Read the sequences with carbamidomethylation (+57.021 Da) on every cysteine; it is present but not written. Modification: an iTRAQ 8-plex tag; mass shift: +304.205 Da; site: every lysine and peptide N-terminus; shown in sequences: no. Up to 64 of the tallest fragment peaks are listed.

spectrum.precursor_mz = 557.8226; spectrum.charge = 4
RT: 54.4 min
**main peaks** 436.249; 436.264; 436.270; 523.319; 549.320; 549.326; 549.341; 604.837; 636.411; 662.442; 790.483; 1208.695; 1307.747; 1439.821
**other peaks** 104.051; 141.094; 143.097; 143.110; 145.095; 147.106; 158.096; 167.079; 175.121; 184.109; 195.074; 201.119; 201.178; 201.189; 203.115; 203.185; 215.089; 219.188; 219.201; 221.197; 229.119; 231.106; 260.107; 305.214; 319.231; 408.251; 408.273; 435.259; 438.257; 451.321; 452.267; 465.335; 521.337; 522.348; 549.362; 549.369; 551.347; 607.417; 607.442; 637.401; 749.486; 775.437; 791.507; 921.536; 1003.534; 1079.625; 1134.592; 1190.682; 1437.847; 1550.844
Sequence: MLIQMVETELEKR (99%)
Calculated mass: 2227.2530 Da | Matched intensity: 38% | Cleavages seen: 8 of 12 | Neutral mass: 2227.261 Da | Order taken from the database: I3-Q4, T8-E11
Annotation: [(104.051, "imm M"), (175.121, "y1"), (305.214, "intact tag"), (408.251, "a1"), (436.249, "b1"), (521.337, "a2"), (549.341, "b2"), (604.837, "y7^2"), (607.417, "y2"), (790.483, "b4"), (921.536, "b5"), (1079.625, "y6"), (1190.682, "y7-H2O"), (1208.695, "y7"), (1307.747, "y8")]

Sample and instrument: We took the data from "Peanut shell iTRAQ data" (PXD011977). Sample source (organism): Arachis hypogaea. Experimental condition: run type: fraction series; material: shell; extract: high-pH reversed-phase peptide fraction; itraq channels: mixed treatment conditions. For digestion, trypsin was used. Run on TripleTOF 5600.